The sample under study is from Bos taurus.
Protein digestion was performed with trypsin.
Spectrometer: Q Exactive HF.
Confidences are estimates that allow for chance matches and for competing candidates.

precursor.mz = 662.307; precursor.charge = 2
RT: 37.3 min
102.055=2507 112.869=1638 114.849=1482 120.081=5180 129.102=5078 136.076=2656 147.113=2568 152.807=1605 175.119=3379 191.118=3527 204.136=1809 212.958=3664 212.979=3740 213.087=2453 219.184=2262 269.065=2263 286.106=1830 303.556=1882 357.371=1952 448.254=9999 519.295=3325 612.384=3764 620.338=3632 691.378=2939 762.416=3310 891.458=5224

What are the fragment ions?
ion	m/z
y1 +K	147.113
y2 +G	204.136
y4 +PF	448.254
y5 +A	519.295
y6 +T	620.338
y7 +A	691.378
y8 +A	762.416
y9 +E	891.458
y1-H2O	129.102
b3-H2O	286.106
immonium E	102.055
immonium F	120.081

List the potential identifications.
DSTEEAATAPFGK (confidence 99%)

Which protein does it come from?
RAB3 GTPase activating non-catalytic protein subunit 2 (RAB3GAP2, A0AAA9T768), residues 1239 to 1251.

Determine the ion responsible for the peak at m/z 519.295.
The annotation at m/z 519.295 is y5, which stands for the last 5 residues (APFGK), charge 1+.

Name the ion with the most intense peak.
The peak at m/z 448.254 comes from y4, that is, the last 4 residues (PFGK), charge 1+.

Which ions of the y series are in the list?
y1, y2, y4, y5, y6, y7, y8 and y9.